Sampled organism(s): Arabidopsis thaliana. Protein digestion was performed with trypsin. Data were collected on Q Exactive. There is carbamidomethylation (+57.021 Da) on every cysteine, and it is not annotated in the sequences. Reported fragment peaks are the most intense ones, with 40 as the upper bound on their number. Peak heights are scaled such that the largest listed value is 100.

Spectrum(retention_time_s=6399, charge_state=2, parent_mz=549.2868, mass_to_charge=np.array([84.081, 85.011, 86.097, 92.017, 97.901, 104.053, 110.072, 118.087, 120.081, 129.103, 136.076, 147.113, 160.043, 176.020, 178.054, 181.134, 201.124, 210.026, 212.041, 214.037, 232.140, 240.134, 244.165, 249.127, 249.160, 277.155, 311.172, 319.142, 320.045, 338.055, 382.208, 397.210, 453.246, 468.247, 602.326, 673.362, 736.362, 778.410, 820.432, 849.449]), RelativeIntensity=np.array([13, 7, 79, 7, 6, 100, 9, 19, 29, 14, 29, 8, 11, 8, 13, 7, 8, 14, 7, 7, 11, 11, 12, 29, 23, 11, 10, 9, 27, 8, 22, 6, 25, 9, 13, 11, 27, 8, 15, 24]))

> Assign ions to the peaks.
- 86.097: Imm-L/I
- 104.053: Imm-M
- 118.087: y1
- 240.134: b3
- 249.127: y2
- 311.172: b4
- 382.208: b5
- 397.210: int(PEGL)
- 453.246: b6
- 736.362: b9
- 849.449: b10

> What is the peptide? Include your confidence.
{"APAAAAPEGLMV": 0.99}

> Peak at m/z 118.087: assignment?
The peak at m/z 118.087 is the ion y1, which here means the last residue (V), charge 1+.

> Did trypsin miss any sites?
Missed sites: 0.

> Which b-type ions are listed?
b3, b4, b5, b6, b9 and b10.

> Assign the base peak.
The peak at m/z 104.053 is assigned to Imm-M, which represents the immonium ion of methionine.